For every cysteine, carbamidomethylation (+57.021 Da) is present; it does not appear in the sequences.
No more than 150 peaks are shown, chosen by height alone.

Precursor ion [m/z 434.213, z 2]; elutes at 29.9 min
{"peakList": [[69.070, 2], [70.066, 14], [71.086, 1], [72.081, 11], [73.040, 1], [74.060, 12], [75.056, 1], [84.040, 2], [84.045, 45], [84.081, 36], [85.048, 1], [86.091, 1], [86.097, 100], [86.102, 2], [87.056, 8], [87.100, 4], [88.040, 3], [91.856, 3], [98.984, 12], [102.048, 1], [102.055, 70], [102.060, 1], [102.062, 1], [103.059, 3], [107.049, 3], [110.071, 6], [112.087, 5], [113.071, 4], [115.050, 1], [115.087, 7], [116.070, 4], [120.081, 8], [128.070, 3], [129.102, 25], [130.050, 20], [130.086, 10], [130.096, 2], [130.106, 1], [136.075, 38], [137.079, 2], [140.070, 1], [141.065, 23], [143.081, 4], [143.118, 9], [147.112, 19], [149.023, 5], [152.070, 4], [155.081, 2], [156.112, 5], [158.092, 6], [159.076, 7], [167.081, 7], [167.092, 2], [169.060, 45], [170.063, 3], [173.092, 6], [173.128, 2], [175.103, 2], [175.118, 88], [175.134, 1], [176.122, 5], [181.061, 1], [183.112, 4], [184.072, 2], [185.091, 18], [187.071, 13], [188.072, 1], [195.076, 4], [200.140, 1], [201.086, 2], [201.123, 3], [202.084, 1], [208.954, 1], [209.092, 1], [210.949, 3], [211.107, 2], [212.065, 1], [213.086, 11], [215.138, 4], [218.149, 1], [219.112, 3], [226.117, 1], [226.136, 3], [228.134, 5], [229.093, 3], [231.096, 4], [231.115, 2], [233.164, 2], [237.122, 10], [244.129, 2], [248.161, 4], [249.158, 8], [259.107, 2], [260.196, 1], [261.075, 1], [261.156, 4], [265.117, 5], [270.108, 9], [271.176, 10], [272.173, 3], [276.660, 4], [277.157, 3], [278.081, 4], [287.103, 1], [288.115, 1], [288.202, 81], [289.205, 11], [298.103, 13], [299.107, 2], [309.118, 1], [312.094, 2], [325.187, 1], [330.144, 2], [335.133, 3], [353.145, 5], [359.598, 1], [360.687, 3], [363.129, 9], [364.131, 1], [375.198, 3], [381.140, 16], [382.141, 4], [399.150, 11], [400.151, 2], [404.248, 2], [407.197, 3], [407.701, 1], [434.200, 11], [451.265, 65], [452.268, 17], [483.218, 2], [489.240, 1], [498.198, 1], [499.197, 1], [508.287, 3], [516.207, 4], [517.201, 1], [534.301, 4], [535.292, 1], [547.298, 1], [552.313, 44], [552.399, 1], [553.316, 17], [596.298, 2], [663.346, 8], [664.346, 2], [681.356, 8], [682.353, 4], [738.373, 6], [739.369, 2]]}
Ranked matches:
#1 EGETYIR | firm
Calculated mass: 866.4134 Da
Explained intensity: 62%
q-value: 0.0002
Observed mass: 866.411 Da
Peak identities: 175.118 y1+; 288.202 y2+; 451.265 y3+; 552.313 y4+; 276.660 y4++; 681.356 y5+; 738.373 y6+; 187.071 b2+; 158.092 y1-NH3+; 271.176 y2-NH3+; 534.301 y4-H2O+; 663.346 y5-H2O+; 360.687 y6-H2O++; 169.060 b2-H2O+; 298.103 b3-H2O+; 399.150 b4-H2O+; 102.055 a1+; 159.076 a2+; 288.115 a3+; 213.086 int(ET-H2O); 231.096 int(ET); 237.122 int(TY-CO); 265.117 int(TY); 74.060 imm T; 84.045 imm E-H2O; 86.097 imm L/I; 112.087 imm R-NH3; 136.075 imm Y; 85.048 imm E-H2O isotope; 87.100 imm L/I isotope; 103.059 a1+ isotope; 137.079 imm Y isotope; 170.063 b2-H2O+ isotope; 176.122 y1+ isotope; 188.072 b2+ isotope; 289.205 y2+ isotope; 299.107 b3-H2O+ isotope; 400.151 b4-H2O+ isotope; 452.268 y3+ isotope; 553.316 y4+ isotope; 664.346 y5-H2O+ isotope; 682.353 y5+ isotope

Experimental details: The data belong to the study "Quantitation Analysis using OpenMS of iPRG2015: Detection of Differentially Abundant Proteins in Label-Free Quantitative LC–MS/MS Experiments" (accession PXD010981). Derived from Saccharomyces cerevisiae. Peptides were produced with trypsin as the protease. Spectra from Q Exactive, fragmentation method HCD.